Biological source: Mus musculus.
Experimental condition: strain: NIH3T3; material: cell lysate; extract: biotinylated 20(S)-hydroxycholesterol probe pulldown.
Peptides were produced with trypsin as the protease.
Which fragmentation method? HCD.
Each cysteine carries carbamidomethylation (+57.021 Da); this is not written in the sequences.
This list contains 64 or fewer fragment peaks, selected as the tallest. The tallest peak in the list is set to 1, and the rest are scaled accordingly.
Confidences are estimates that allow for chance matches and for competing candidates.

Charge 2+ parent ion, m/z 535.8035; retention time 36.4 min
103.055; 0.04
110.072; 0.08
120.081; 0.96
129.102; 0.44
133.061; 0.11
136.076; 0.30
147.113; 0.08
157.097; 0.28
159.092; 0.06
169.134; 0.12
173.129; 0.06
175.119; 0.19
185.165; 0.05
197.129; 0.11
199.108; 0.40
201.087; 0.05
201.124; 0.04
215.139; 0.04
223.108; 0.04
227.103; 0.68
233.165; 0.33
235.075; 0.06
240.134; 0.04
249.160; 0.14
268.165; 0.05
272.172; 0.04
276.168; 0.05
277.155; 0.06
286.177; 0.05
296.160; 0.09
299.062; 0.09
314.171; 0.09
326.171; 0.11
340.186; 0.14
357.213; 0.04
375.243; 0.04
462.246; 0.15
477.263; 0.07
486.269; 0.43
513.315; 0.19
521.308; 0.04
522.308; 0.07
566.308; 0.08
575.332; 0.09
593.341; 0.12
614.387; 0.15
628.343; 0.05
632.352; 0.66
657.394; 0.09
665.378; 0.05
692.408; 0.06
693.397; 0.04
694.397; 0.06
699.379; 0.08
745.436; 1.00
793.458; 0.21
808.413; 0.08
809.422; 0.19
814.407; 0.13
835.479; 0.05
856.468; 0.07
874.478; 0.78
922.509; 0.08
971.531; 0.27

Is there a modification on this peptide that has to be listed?
No reportable modification.

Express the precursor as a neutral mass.
It comes to 1069.592 Da, via (m/z − 1.00728) × 2.

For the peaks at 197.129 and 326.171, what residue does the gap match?
The separation is 129.042, consistent with glutamate (E) at residue mass 129.043.

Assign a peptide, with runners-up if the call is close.
VPELGLWTR, 99%

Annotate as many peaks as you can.
159.092 W immonium
169.134 a2
175.119 y1
197.129 b2
276.168 y2
326.171 b3
340.186 PEL internal
462.246 y3
477.263 y8-H2O++
486.269 y8++
575.332 y4
632.352 y5
745.436 y6
856.468 y7-H2O
874.478 y7
971.531 y8

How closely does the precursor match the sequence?
The theoretical value, m/z 535.8033, yields a relative error of +0.4 ppm.

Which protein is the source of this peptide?
Transmembrane protein 87B (Tmem87b, Q8BKU8), residues 43 to 51.